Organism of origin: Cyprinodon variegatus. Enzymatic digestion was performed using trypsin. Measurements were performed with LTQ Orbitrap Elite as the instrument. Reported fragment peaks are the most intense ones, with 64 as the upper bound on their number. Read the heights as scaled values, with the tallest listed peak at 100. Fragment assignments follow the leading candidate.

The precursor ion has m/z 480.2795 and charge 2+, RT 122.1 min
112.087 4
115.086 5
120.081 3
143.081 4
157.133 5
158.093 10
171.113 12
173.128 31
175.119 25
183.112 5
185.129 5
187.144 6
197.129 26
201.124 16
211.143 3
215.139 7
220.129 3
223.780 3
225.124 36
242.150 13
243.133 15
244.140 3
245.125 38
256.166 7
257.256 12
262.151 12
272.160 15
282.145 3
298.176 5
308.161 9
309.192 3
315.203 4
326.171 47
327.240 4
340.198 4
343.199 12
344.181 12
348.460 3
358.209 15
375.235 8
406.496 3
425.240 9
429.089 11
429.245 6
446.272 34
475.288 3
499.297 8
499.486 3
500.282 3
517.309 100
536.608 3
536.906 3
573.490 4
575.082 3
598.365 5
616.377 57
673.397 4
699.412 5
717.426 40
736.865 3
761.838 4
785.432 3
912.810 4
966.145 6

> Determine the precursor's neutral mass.
It comes to 958.544 Da, via (m/z − 1.00728) × 2.

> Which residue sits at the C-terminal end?
Arginine (R)

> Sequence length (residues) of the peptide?
Length: 9 residues.

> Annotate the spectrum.
175.12 y(1) +R | 262.15 y(2) +S | 375.24 y(3) +L | 446.27 y(4) +A | 517.31 y(5) +A | 616.38 y(6) +V | 717.43 y(7) +T | 243.13 b(2) +[Acetyl]-SL | 344.18 b(3) +T | 158.09 y(1)-NH3 | 244.14 y(2)-H2O | 245.13 y(2)-NH3 | 358.21 y(3)-NH3 | 429.25 y(4)-NH3 | 499.30 y(5)-H2O | 500.28 y(5)-NH3 | 598.37 y(6)-H2O | 699.41 y(7)-H2O | 225.12 b(2)-H2O | 326.17 b(3)-H2O | 425.24 b(4)-H2O | 215.14 a(2) | 115.09 internal-AA-CO | 143.08 internal-AA | 157.13 internal-AL-CO | 171.11 internal-VA | 173.13 internal-TV-CO | 183.11 internal-TV-H2O | 185.13 internal-AL | 201.12 internal-TV | 242.15 internal-VAA | 256.17 internal-AAL | 272.16 internal-TVA | 343.20 internal-TVAA | 112.09 R-NH3 immonium

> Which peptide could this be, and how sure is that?
[Acetyl]-SLTVAALSR
Posterior probability: 99%
Alternatives: none

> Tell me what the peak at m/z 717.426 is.
mz=717.426; ion=y(7); description=the last 7 residues (TVAALSR), charge 1+

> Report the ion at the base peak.
m/z 517.309 represents y(5), namely the last 5 residues (AALSR), charge 1+.

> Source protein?
UTP--glucose-1-phosphate uridylyltransferase (A0A3Q2D5E9), residues 2 to 10.

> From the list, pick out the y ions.
y1, y2, y3, y4, y5, y6 and y7.